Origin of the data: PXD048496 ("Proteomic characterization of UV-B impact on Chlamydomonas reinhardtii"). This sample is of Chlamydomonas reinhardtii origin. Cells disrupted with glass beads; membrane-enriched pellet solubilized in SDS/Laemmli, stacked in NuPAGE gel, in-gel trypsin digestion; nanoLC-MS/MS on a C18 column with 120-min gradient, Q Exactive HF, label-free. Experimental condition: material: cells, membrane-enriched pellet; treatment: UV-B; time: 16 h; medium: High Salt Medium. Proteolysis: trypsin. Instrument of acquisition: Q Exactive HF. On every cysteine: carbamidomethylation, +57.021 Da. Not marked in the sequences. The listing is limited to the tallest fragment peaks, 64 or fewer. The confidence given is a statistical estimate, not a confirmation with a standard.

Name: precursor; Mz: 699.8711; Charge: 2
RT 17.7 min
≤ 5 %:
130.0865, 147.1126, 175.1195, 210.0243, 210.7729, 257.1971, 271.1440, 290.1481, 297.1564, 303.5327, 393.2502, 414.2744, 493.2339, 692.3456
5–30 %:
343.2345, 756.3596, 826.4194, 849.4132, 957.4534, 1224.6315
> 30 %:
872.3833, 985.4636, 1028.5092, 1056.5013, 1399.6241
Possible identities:
  (fo)-SGSNLRDNLAPVK | 0.30
Precursor neutral mass: 1397.728 Da
Annotation: y1-NH3+ at 130.0865 | y1+ at 147.1126 | y3+ at 343.2345 | y4+ at 414.2744 | b9++ at 493.2339 | b8+ at 872.3833 | b9+ at 985.4636 | a10+ at 1028.5092 | b10+ at 1056.5013